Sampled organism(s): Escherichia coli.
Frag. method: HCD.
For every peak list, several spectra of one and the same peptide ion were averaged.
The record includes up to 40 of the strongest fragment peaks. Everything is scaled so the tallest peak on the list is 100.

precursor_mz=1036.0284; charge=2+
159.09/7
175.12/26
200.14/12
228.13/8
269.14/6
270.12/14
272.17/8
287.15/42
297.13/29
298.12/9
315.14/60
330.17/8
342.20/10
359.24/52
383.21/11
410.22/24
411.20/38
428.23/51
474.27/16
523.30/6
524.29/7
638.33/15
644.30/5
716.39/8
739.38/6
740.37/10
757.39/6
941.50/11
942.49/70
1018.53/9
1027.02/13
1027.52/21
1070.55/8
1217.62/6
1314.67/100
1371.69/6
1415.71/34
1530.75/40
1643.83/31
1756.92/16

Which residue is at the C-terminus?
Arginine (R)

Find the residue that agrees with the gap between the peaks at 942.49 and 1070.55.
Here the gap is 128.06, a match for glutamine (Q) with its residue mass of 128.06.

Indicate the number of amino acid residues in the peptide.
Number of residues: 17.

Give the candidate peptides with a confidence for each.
1. QWIIDTPFQPELEN[Deamidated]AIR: 0.99

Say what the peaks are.
m/z 175.12: y1+
m/z 359.24: y3+
m/z 474.27: y4+
m/z 716.39: y6+
m/z 942.49: y8+
m/z 1070.55: y9+
m/z 1217.62: y10+
m/z 1314.67: y11+
m/z 1415.71: y12+
m/z 1530.75: y13+
m/z 1643.83: y14+
m/z 1756.92: y15+
m/z 315.14: b2+
m/z 428.23: b3+
m/z 757.39: b6+
m/z 297.13: b2-H2O+
m/z 298.12: b2-NH3+
m/z 410.22: b3-H2O+
m/z 411.20: b3-NH3+
m/z 523.30: b4-H2O+
m/z 524.29: b4-NH3+
m/z 638.33: b5-H2O+
m/z 739.38: b6-H2O+
m/z 740.37: b6-NH3+
m/z 287.15: a2+
m/z 1027.02: precursor-H2O++
m/z 1027.52: precursor-NH3++
m/z 330.17: int IDT
m/z 342.20: int IID
m/z 159.09: Imm-W

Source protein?
Phosphoenolpyruvate synthase (ppsA, P23538), residues 93 to 109.

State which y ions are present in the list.
y1, y3, y4, y6, y8, y9, y10, y11, y12, y13, y14 and y15.

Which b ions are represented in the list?
b2, b3 and b6.

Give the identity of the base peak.
m/z 1314.67 is assigned as y11+, that is, the last 11 residues (PFQPELENAIR), charge 1+.